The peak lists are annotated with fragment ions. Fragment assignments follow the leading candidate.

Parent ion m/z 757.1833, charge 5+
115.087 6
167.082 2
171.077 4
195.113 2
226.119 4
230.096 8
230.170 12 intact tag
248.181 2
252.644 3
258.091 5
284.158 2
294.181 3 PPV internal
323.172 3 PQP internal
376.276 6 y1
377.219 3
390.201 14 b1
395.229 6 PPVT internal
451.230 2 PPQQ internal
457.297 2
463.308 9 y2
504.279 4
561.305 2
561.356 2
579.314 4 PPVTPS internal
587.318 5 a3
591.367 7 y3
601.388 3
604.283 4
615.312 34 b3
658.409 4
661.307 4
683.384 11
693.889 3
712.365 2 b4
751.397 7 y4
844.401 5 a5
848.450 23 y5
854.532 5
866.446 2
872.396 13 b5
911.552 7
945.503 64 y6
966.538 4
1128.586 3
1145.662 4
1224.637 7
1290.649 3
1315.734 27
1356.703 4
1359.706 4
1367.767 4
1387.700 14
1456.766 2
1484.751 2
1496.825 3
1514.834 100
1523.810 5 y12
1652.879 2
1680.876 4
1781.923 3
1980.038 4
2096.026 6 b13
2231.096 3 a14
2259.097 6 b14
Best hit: (tmt)-C(cam)PQPC(cam)PPQQC(cam)QQK(tmt)YPPVTPSPPC(cam)QSK(tmt)
Probability correct: 90%
Matched intensity: 45%; Bonds covered: 12 of 25; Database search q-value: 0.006; Source protein: Small proline-rich protein 2A (SPRR2A, P35326); Protein positions: 41-66; Species: Homo sapiens; Measured neutral mass: 3780.880 Da

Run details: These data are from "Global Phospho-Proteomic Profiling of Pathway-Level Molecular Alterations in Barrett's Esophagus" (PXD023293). The sample was obtained from Homo sapiens. Experimental condition: material: esophageal biopsy; multiplexed: Barrett's esophagus, paired adjacent normal and non-Barrett's control biopsies. The peptides result from digestion with trypsin. Spectrometer: Q Exactive HF-X. Multiply charged fragments may be listed at their singly charged m/z, since the data were charge-deconvoluted.